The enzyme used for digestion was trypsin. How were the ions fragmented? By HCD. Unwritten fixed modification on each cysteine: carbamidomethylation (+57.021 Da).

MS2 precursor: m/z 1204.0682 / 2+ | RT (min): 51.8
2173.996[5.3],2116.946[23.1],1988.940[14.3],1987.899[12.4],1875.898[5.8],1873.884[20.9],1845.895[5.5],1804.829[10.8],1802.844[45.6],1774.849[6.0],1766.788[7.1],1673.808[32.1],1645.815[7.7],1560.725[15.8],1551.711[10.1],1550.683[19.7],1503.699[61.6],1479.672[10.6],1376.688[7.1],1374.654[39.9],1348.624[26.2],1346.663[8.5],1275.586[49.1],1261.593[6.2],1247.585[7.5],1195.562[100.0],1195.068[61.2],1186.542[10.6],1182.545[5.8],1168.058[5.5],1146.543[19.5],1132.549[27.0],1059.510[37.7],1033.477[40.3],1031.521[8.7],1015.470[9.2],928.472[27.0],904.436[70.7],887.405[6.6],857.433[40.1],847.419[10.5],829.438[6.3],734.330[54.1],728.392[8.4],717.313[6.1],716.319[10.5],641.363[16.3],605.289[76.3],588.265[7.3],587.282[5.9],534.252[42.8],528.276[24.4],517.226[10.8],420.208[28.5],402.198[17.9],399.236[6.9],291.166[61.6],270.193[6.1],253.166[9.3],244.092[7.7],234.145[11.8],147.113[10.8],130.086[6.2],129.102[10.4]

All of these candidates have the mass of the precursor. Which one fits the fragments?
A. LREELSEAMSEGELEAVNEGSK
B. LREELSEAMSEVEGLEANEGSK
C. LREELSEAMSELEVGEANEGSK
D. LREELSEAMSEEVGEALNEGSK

Option B. The number of matched b and y ions is 26 for A, 34 for B, 29 for C and 29 for D.

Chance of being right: 99%
Interpreted peaks:
129.102: y1-H2O
130.086: y1-NH3
147.113: y1
234.145: y2
244.092: int NE
253.166: b2-NH3
270.193: b2
291.166: y3
399.236: b3
402.198: y4-H2O
420.208: y4
517.226: y5-NH3
528.276: b4
534.252: y5
587.282: y6-H2O
588.265: y6-NH3
605.289: y6
641.363: b5
716.319: y7-H2O
717.313: y7-NH3
728.392: b6
734.330: y7
829.438: a7
847.419: y8
857.433: b7
887.405: y9-NH3
904.436: y9
928.472: b8
1015.470: y10-H2O
1031.521: a9
1033.477: y10
1059.510: b9
1132.549: y11
1146.543: b10
1195.068: precursor-H2O 2+
1195.562: precursor-NH3 2+
1247.585: a11
1261.593: y12
1275.586: b11
1346.663: a12
1348.624: y13
1374.654: b12
1479.672: y14
1503.699: b13
1550.683: y15
1560.725: b14
1645.815: a15
1673.808: b15
1766.788: y17
1774.849: a16
1802.844: b16
1845.895: a17
1873.884: b17
2116.946: b19
2173.996: b20